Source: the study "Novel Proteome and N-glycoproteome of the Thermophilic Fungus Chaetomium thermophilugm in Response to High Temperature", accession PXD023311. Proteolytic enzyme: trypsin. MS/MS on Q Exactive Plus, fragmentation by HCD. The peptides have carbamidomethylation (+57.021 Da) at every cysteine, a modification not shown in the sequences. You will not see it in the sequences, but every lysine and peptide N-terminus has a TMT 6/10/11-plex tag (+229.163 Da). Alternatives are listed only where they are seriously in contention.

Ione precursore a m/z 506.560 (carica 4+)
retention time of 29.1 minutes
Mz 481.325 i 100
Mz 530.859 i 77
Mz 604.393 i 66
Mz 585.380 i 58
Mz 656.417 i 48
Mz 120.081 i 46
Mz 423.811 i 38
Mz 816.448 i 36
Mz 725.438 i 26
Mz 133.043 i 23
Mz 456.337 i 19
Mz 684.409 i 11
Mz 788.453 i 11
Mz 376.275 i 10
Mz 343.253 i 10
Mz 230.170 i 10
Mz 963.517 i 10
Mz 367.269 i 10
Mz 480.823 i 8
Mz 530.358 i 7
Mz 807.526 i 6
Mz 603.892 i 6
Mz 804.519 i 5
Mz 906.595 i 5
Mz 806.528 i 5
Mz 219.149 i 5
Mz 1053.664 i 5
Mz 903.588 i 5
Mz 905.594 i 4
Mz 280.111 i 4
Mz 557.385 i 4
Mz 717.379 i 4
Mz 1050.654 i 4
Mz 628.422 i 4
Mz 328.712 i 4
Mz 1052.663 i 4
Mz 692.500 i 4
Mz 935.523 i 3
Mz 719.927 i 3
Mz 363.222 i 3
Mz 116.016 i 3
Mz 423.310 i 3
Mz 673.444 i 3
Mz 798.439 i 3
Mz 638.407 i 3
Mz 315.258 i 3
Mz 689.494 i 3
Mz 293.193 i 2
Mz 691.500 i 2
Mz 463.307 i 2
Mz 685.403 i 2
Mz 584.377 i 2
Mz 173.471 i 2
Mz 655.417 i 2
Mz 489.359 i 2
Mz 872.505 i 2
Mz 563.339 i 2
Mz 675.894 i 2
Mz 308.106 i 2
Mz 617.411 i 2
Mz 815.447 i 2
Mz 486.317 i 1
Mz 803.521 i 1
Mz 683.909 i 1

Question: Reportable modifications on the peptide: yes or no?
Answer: None to report.

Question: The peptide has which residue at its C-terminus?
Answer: That is lysine (K).

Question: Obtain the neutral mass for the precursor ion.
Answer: It is 2022.211 Da, since (m/z − 1.00728) × 4 gives that value.

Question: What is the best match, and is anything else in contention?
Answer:
  LLEACFVDLKK [high, 99%]

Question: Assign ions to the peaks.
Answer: 120.081: Imm-F; 133.043: Imm-C(cam); 230.170: intact tag; 280.111: CF-CO internal; 308.106: CF internal; 315.258: a1; 343.253: b1; 367.269: y2 2+; 376.275: y1; 423.811: y3 2+; 456.337: b2; 481.325: y4 2+; 530.859: y5 2+; 557.385: a3; 585.380: b3; 604.393: y6 2+; 628.422: a4; 638.407: b4-H2O; 656.417: b4; 675.894: y7-NH3 2+; 684.409: y7 2+; 719.927: y8 2+; 788.453: a5; 798.439: b5-H2O; 816.448: b5; 935.523: a6; 963.517: b6

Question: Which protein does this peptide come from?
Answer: Malate dehydrogenase (CTHT_0032190, G0S4Z3, Chaetomium thermophilum), residues 311 to 321.

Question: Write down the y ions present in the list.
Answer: y1, y2, y3, y4, y5, y6, y7 and y8.

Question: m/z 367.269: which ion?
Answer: The ion y2 2+ accounts for m/z 367.269: the last 2 residues (KK), charge 2+.